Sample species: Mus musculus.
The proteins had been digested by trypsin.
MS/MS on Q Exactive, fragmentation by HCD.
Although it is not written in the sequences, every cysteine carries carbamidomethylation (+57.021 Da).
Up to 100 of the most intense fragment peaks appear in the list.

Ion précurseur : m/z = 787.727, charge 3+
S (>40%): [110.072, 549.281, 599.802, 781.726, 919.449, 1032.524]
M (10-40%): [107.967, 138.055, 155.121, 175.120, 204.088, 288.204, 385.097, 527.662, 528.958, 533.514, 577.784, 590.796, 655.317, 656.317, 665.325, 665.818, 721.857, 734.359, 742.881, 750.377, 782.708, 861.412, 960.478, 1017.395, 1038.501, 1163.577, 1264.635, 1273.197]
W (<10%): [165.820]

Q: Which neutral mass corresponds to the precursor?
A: That works out to 2360.159 Da: (m/z − 1.00728) × 3.

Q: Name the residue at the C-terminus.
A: Arginine, symbol R.

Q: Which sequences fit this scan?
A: LGQYRNEVHTMLGQSTEEIR [confident, 99%]

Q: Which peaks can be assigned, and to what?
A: 919.449 -> y8; 599.802 -> b10(2+); 781.726 -> p-H2O(3+); 110.072 -> Imm-H; 1032.524 -> y9; 549.281 -> b9(2+); 590.796 -> b10-H2O(2+); 665.325 -> b11(2+); 960.478 -> b8; 1163.577 -> y10; 288.204 -> y2; 734.359 -> y6; 721.857 -> b12(2+); 656.317 -> b11-H2O(2+); 861.412 -> b7; 750.377 -> b13(2+); 175.120 -> y1; 1264.635 -> y11